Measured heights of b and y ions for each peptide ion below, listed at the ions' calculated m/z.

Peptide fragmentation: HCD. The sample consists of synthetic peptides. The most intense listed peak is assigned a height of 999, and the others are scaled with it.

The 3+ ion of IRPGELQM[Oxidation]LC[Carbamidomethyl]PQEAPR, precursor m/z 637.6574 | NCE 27
175.119 <20> y1
270.192 <170> b2
272.172 <60> y2
333.700 <10> b6(2+)
343.209 <60> y3
349.185 <240> y6(2+)
397.730 <100> b7(2+)
429.200 <90> y7(2+)
471.247 <440> b8(2+)
472.251 <90> y4
527.789 <170> b9(2+)
553.309 <60> b5
559.260 <30> y9(2+)
600.310 <40> y5
607.805 <220> b10(2+)
623.289 <10> y10(2+)
666.393 <60> b6
697.363 <999> y6
720.360 <10> b12(2+)
784.882 <20> b13(2+)
794.452 <110> b7
820.400 <10> b14(2+)
821.390 <110> y14(2+)
857.393 <290> y7
941.487 <110> b8
970.477 <110> y8
1054.571 <130> b9
1117.513 <40> y9
1214.602 <70> b10

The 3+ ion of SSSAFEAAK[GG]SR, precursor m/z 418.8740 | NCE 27
175.071 <290> b2
175.119 <100> y1
252.648 <40> y3(2+)
262.103 <20> b3
262.151 <360> y2
288.167 <100> y4(2+)
323.685 <100> y5(2+)
333.140 <50> b4
388.206 <40> y6(2+)
461.741 <210> y7(2+)
480.209 <60> b5
497.259 <50> y8(2+)
504.289 <589> y3
540.775 <70> y9(2+)
575.326 <769> y4
584.291 <20> y10(2+)
609.251 <50> b6
646.363 <999> y5
680.289 <20> b7
775.406 <559> y6
922.474 <190> y7
993.511 <20> y8

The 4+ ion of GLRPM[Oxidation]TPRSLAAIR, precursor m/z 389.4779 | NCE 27
164.111 <80> b3(2+)
171.113 <90> b2
175.119 <340> y1
180.124 <50> y3(2+)
212.637 <20> b4(2+)
215.642 <30> y4(2+)
286.155 <80> b5(2+)
288.203 <430> y2
327.214 <220> b3
336.679 <40> b6(2+)
338.183 <20> b9(3+)
359.240 <869> y3
393.751 <30> y7(2+)
410.233 <150> y11(3+)
424.267 <20> b4
430.277 <340> y4
442.277 <929> y8(2+)
462.266 <999> y12(3+)
463.255 <120> b8(2+)
492.801 <230> y9(2+)
499.961 <120> y13(3+)
506.771 <270> b9(2+)
543.361 <10> y5
563.313 <569> b10(2+)
566.319 <60> y10(2+)
571.302 <90> b5
598.832 <220> b11(2+)
614.845 <110> y11(2+)
630.393 <60> y6
634.351 <30> b12(2+)
672.350 <20> b6

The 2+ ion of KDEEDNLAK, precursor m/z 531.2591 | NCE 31
147.113 <638> y1
218.150 <388> y2
244.129 <180> b2
445.277 <166> y4
617.241 <69> b5
689.346 <69> y6
731.284 <277> b6
818.389 <500> y7
844.368 <263> b7
915.405 <236> b8
933.416 <999> y8

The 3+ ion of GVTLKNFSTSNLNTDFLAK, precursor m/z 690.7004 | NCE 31
147.113 <220> y1
157.097 <390> b2
218.150 <190> y2
258.145 <330> b3
331.234 <130> y3
371.229 <40> b4
478.302 <150> y4
593.329 <180> y5
613.367 <160> b6
694.377 <340> y6
729.367 <60> y13(2+)
808.420 <999> y7
847.467 <80> b8
850.436 <420> y15(2+)
906.978 <140> y16(2+)
921.504 <290> y8
948.515 <100> b9
957.502 <130> y17(2+)
1035.547 <260> y9
1122.579 <140> y10
1223.627 <100> y11
1310.659 <110> y12
1457.727 <120> y13

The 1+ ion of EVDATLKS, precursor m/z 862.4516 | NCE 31
229.118 <207> b2
234.145 <961> y2
344.145 <434> b3
347.229 <565> y3
415.182 <452> b4
448.277 <434> y4
516.230 <999> b5
519.314 <584> y5
629.314 <320> b6
634.341 <264> y6

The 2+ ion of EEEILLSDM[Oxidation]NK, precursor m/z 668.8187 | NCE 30
147.113 <90> y1
259.092 <290> b2
261.156 <110> y2
388.135 <539> b3
408.191 <170> y3
501.219 <180> b4
523.218 <180> y4
610.250 <829> y5
614.303 <110> b5
723.334 <999> y6
836.418 <979> y7
949.502 <240> y8
1078.545 <190> y9

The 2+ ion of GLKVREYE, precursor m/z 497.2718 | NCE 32
148.060 <120> y1
171.113 <80> b2
299.208 <20> b3
311.124 <60> y2
342.214 <40> b6(2+)
398.276 <50> b4
412.219 <509> y6(2+)
423.745 <50> b7(2+)
468.761 <80> y7(2+)
554.377 <20> b5
596.267 <280> y4
683.420 <60> b6
695.336 <999> y5
823.431 <889> y6
846.483 <60> b7

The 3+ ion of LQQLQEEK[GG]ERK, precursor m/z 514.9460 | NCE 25
242.150 <230> b2
370.208 <40> b3
466.743 <20> y6(2+)
530.773 <70> y7(2+)
587.315 <180> y8(2+)
651.344 <999> y9(2+)
715.373 <290> y10(2+)
932.480 <10> y6
1060.538 <20> y7

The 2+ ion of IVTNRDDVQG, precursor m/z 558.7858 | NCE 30
204.098 <320> y2
213.160 <579> b2
303.166 <20> y3
314.207 <40> b3
407.706 <120> b7(2+)
457.241 <60> b8(2+)
521.270 <30> b9(2+)
584.352 <30> b5
689.321 <20> y6
699.378 <20> b6
803.364 <70> y7
814.405 <529> b7
904.412 <999> y8
913.474 <639> b8
1003.480 <120> y9